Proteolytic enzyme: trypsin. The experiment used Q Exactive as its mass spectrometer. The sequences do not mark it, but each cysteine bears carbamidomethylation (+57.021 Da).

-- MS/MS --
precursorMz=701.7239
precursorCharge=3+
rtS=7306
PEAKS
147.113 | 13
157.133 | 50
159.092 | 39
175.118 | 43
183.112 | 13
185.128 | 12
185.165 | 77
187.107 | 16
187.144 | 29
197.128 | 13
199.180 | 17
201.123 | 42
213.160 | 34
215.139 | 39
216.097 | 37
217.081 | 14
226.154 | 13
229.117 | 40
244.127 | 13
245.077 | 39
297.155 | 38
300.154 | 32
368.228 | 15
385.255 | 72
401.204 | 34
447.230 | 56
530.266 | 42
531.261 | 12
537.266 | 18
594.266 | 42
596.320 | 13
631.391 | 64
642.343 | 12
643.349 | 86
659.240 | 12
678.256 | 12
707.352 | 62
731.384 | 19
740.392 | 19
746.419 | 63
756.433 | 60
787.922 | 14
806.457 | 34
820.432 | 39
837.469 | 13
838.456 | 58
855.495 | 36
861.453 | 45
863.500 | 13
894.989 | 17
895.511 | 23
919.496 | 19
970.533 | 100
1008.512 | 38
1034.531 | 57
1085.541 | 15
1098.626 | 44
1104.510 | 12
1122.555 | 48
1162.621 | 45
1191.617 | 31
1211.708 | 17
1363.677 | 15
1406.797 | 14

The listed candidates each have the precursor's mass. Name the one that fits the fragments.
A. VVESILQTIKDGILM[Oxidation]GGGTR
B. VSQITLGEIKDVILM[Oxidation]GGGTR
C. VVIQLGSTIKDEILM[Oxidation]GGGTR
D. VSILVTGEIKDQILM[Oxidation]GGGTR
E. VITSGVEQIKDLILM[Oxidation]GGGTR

Selected: B, VSQITLGEIKDVILM[Oxidation]GGGTR. Matching the b and y ions to the spectrum gives 5 for A, 13 for B, 5 for C, 8 for D and 6 for E.

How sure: 99%
Annotated peaks:
175.12 y1
187.11 b2
216.10 int. GGT
297.16 b3-H2O
300.15 int. LGE
401.20 int. TLGE
447.23 y5
530.27 y6-CH4SO
594.27 y6
643.35 y7-CH4SO
707.35 y7
731.38 y14++
756.43 y8-CH4SO
787.92 y15++
806.46 y16-CH4SO++
820.43 y8
838.46 y16++
894.99 y17++
919.50 y9
970.53 y10-CH4SO
1034.53 y10
1098.63 y11-CH4SO
1162.62 y11
1211.71 y12-CH4SO